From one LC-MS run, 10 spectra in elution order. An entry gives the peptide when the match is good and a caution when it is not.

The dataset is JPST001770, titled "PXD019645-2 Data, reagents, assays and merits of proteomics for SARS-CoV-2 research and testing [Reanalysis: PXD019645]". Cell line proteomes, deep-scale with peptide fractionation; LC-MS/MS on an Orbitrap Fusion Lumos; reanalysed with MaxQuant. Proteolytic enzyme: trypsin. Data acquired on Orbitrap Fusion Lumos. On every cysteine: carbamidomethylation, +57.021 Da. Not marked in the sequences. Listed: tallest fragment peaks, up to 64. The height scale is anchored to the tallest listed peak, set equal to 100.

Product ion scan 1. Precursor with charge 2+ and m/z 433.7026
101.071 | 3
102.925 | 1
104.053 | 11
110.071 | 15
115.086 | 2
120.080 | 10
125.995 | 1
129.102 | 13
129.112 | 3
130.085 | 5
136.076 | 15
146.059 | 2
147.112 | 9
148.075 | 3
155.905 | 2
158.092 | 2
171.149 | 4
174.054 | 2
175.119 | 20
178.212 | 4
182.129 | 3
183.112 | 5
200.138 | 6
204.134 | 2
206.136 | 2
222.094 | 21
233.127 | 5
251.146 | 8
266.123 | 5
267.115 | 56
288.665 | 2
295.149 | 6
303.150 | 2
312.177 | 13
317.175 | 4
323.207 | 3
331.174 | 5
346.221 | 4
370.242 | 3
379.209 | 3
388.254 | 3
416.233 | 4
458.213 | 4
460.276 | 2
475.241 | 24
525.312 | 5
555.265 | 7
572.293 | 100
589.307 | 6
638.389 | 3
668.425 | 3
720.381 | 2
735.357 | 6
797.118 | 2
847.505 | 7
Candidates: unidentified

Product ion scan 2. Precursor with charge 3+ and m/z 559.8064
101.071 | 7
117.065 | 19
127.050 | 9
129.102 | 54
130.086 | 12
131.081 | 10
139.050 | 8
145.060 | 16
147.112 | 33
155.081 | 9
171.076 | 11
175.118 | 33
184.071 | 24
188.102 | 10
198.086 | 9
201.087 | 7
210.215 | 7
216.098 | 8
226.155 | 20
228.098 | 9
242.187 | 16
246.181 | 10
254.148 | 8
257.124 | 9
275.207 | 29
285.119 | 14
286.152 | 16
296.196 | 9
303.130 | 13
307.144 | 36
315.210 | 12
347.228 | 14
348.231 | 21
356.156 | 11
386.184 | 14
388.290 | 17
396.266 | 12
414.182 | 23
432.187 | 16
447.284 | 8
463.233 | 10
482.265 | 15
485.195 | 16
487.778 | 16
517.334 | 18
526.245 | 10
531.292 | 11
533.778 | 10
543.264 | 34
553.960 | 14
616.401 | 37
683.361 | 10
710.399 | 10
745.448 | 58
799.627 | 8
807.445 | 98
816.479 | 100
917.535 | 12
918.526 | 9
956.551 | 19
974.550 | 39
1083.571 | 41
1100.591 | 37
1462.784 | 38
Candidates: not identified

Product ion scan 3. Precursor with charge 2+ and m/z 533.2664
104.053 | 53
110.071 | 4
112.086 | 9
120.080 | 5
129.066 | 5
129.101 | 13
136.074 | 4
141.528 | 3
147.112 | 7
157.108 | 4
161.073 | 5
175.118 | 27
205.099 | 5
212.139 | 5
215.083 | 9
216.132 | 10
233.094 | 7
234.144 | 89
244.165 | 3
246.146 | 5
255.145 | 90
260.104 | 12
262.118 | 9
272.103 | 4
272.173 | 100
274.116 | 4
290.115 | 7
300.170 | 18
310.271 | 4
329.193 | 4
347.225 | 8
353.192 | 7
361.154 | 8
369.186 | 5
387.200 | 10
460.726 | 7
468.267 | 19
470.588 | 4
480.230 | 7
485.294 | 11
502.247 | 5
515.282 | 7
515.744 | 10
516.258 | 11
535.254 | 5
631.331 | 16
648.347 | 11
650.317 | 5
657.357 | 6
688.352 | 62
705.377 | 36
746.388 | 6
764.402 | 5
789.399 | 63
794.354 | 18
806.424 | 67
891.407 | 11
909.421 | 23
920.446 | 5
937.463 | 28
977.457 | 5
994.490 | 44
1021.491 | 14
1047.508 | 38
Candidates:
- QAM[+15.9949]FSRGPR, medium, 70%
Identified fragments:
272.173 → y2
255.145 → y2-NH3
104.053 → M immonium
937.463 → y8
175.118 → y1
468.267 → y4-NH3
794.354 → b7
485.294 → y4
891.407 → b8
112.086 → R-NH3 immonium
460.726 → y8-NH3++
920.446 → y8-NH3
120.080 → F immonium
157.108 → y1-H2O
329.193 → y3

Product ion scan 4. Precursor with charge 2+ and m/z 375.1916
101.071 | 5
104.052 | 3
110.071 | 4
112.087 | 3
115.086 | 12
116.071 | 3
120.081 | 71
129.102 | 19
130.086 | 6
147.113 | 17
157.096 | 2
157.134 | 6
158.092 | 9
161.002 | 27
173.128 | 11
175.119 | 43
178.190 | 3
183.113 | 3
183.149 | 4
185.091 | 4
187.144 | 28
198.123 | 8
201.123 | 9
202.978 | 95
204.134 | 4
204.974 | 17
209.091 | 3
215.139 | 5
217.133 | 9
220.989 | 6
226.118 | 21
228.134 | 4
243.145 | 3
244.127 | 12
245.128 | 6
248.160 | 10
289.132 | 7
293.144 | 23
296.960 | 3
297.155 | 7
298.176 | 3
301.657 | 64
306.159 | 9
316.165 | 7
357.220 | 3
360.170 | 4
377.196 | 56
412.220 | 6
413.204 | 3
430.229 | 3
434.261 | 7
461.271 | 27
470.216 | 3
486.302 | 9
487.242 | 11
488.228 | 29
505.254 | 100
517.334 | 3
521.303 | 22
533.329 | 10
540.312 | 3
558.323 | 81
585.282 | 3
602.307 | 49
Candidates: none found

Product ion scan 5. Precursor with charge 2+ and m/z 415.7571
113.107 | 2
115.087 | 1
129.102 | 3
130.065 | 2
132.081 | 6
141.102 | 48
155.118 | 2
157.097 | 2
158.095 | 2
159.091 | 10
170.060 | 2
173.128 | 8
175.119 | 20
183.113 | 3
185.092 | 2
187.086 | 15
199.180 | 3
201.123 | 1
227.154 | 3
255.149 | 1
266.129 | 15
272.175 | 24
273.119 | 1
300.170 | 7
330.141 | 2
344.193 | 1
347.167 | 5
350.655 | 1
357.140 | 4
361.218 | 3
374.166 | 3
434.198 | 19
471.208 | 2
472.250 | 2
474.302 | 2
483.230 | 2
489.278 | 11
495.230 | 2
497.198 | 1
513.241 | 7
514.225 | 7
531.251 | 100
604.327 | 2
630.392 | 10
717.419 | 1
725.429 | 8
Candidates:
- TVGVIVSR, low, 50%
Identified fragments:
175.119 → y1
630.392 → y6
173.128 → a2
361.218 → y3
183.113 → b2-H2O
158.095 → y1-NH3
474.302 → y4
201.123 → b2
344.193 → y3-NH3

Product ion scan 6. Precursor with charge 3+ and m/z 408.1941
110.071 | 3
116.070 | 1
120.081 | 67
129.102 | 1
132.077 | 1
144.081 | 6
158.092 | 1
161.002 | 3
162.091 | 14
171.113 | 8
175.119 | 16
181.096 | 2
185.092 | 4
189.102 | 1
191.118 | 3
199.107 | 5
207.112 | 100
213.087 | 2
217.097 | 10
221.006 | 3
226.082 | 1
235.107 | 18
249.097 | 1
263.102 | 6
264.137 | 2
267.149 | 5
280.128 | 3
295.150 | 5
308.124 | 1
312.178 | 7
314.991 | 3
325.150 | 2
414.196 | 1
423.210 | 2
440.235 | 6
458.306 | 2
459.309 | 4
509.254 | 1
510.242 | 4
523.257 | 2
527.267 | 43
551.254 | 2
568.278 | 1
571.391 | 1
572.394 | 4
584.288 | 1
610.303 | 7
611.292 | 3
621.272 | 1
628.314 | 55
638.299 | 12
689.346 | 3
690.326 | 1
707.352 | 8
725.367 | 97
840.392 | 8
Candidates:
- SFFDPTSQHR via the M+1 peak, fairly high, 90%
Identified fragments:
207.112 → a2
725.367 → y6
120.081 → F immonium
628.314 → y5
527.267 → y4
235.107 → b2
175.119 → y1
217.097 → b2-H2O
171.113 → int PT-CO
707.352 → y6-H2O
840.392 → y7
312.178 → y2
610.303 → y5-H2O
440.235 → y3
263.102 → int FD
295.150 → y2-NH3
199.107 → int PT
510.242 → y4-NH3
185.092 → int DP-CO
110.071 → H immonium
611.292 → y5-NH3
551.254 → int PTSQH
181.096 → int PT-H2O
213.087 → int DP
264.137 → y4++
423.210 → y3-NH3
158.092 → y1-NH3
509.254 → y4-H2O
414.196 → int PTSQ

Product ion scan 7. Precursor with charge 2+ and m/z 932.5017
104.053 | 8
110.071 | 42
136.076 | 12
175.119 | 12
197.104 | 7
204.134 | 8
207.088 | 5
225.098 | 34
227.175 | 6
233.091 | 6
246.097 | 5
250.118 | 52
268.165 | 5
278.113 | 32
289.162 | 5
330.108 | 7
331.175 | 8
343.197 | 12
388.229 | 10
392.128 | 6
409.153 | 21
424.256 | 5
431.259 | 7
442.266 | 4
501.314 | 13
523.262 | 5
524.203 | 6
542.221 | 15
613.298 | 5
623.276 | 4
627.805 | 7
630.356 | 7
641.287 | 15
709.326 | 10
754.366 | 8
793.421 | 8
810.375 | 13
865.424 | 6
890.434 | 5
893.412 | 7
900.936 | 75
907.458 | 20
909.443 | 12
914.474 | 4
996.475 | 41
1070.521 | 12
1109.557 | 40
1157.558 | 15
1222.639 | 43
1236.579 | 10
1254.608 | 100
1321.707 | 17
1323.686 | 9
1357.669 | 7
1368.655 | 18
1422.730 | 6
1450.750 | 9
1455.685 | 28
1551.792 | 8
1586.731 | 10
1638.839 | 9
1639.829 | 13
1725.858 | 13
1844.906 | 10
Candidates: unassigned

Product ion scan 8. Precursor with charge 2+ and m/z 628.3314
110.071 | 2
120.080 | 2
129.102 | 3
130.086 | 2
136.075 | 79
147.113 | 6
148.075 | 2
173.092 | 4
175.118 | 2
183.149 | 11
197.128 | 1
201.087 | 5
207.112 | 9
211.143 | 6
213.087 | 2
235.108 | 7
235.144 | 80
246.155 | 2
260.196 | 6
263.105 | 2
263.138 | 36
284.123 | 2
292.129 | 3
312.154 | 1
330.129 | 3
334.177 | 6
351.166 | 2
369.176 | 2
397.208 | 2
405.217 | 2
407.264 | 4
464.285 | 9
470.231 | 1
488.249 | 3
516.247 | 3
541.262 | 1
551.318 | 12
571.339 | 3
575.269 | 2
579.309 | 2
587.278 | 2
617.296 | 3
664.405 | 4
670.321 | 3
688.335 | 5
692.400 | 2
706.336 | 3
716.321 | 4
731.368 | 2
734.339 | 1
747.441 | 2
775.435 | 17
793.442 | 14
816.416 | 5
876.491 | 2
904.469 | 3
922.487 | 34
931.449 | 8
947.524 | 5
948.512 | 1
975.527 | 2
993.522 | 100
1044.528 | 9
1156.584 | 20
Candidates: unidentified

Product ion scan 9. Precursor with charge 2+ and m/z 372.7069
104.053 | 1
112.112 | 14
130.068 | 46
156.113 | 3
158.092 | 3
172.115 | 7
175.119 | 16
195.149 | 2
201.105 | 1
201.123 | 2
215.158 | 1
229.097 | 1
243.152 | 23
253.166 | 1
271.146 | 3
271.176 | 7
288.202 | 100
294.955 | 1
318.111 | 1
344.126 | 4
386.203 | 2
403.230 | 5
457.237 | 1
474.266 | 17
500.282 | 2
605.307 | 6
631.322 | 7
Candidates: no reliable match

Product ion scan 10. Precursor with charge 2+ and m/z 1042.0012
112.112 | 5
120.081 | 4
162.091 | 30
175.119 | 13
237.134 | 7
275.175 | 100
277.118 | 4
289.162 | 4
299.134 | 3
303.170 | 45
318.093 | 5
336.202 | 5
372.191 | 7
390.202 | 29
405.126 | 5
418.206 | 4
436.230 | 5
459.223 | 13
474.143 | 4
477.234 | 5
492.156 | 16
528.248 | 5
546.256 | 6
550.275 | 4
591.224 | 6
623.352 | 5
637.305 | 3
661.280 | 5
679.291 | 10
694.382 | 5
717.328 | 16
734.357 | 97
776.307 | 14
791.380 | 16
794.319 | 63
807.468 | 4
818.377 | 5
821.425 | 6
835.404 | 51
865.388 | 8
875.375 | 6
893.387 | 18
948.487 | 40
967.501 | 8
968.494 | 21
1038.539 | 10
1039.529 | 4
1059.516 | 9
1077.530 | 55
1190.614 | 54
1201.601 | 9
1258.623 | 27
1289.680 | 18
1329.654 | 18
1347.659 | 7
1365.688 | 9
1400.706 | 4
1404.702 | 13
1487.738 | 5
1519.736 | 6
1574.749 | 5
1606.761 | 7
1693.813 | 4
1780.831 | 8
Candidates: unassigned